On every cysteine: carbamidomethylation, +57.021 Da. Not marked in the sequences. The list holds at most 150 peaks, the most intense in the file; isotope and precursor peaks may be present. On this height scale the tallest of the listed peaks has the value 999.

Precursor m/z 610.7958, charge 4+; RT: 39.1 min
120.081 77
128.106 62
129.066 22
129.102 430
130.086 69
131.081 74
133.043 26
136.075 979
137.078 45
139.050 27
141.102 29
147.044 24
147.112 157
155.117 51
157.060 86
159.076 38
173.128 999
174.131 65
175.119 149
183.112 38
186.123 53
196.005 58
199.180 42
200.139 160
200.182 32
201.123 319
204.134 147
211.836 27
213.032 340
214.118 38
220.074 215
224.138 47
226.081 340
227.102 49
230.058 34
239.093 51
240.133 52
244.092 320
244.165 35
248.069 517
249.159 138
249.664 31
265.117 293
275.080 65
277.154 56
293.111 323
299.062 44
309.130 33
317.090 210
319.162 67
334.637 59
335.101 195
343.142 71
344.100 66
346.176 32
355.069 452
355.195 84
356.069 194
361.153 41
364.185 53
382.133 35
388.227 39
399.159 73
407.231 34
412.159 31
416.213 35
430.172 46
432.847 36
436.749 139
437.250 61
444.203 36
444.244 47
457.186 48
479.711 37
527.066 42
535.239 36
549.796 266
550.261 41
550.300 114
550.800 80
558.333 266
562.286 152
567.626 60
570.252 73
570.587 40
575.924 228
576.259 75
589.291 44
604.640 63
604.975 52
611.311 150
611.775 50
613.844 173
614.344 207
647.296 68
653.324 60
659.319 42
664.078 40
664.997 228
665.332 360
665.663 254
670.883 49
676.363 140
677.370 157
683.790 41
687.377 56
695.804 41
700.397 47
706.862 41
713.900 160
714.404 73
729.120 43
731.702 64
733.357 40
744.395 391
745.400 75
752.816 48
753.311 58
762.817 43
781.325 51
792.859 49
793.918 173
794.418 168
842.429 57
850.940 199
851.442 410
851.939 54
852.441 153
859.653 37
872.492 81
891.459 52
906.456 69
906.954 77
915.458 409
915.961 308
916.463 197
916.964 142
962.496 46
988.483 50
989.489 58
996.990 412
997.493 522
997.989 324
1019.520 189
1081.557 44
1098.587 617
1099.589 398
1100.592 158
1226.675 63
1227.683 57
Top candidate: SCSIYENCSIKPEKGEGINVR
Estimated confidence: 0.99
PTMs: only the fixed ones
Chemical formula: C101H166N30O36S2
Calculated monoisotopic mass: 2439.1522 Da
Precursor error: +0.8 ppm
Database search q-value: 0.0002
Protein: Nucleoporin NUP100/NSP100 (NUP100, Q02629)
Location: 877-897
Observed mass: 2439.154 Da
Interpreted peaks:
- 133.043: imm C(cam)
- 136.075: imm Y
- 137.078: imm Y isotope
- 173.128: int SI-CO
- 174.131: int SI-CO isotope
- 175.119: y1
- 183.112: int SI-H2O
- 186.123: int KG
- 201.123: int SI
- 214.118: int NV
- 220.074: a2
- 226.081: int EN-H2O
- 227.102: int PE
- 230.058: b2-H2O
- 244.092: int EN
- 248.069: b2
- 249.159: int IY-CO
- 265.117: int YE-CO
- 275.080: int NC
- 277.154: int IY
- 293.111: int YE
- 317.090: b3-H2O
- 335.101: b3
- 343.142: int CSI-H2O
- 355.195: int KPE
- 361.153: int CSI
- 364.185: y7-NH3^2+
- 388.227: y3
- 430.172: b4-H2O
- 436.749: y8^2+
- 437.250: y8^2+ isotope
- 549.796: y10^2+
- 550.300: y10^2+ isotope
- 550.800: y10^2+ 2nd isotope
- 558.333: y5
- 567.626: y15^3+
- 613.844: y11^2+
- 614.344: y11^2+ isotope
- 664.997: y17^3+
- 665.332: y17^3+ isotope
- 665.663: y17^3+ 2nd isotope
- 687.377: y6
- 713.900: y13^2+
- 714.404: y13^2+ isotope
- 731.702: y19^3+
- 744.395: y7
- 745.400: y7 isotope
- 793.918: y14^2+
- 794.418: y14^2+ isotope
- 842.429: y15-NH3^2+
- 850.940: y15^2+
- 872.492: y8
- 906.456: y16-H2O^2+
- 906.954: y16-H2O^2+ isotope
- 915.458: y16^2+
- 915.961: y16^2+ isotope
- 916.463: y16^2+ 2nd isotope
- 916.964: y16^2+ 3rd isotope
- 988.483: y17-NH3^2+
- 996.990: y17^2+
- 997.493: y17^2+ isotope
- 997.989: y17^2+ 2nd isotope
- 1081.557: y10-NH3
- 1098.587: y10
- 1099.589: y10 isotope
- 1100.592: y10 2nd isotope
- 1226.675: y11
- 1227.683: y11 isotope

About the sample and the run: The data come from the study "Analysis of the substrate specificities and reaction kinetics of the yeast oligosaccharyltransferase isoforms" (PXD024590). The origin of the sample is Saccharomyces cerevisiae. Digestion was done with trypsin. Instrument = Q Exactive; fragmentation = HCD.